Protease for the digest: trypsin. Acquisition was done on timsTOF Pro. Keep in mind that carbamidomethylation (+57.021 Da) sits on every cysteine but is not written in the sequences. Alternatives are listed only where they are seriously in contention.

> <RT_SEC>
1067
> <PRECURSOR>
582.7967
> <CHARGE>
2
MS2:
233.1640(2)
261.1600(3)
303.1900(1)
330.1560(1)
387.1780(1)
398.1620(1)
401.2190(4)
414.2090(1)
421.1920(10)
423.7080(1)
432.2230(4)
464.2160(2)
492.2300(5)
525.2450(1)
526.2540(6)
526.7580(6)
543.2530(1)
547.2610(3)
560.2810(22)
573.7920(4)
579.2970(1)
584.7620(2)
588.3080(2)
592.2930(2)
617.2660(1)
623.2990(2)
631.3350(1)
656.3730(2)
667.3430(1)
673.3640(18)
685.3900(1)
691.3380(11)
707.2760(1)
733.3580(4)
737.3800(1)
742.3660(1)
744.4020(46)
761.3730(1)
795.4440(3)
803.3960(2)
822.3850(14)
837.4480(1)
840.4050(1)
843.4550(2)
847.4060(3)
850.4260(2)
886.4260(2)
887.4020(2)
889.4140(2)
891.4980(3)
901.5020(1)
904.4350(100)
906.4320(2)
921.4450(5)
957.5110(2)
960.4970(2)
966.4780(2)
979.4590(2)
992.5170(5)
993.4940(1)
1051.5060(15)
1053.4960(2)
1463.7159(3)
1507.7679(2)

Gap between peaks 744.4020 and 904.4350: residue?
Gap: 160.0330 | Match: cysteine (C) with carbamidomethylation | Residue mass: 160.0306

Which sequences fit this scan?
IFCAIQEGAR (confident, 99%)

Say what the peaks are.
a2 233.1640
b2 261.1600
y4-H2O 414.2090
b3 421.1920
y4 432.2230
b4 492.2300
y9++ 526.2540
y9++ isotope 526.7580
y5-NH3 543.2530
y5 560.2810
prec-H2O++ 573.7920
y6 673.3640
y7 744.4020
y8-H2O 886.4260
y8-NH3 887.4020
y8 904.4350
y9 1051.5060

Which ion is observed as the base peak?
The peak at m/z 904.4350 is y8: the last 8 residues (CAIQEGAR), charge 1+.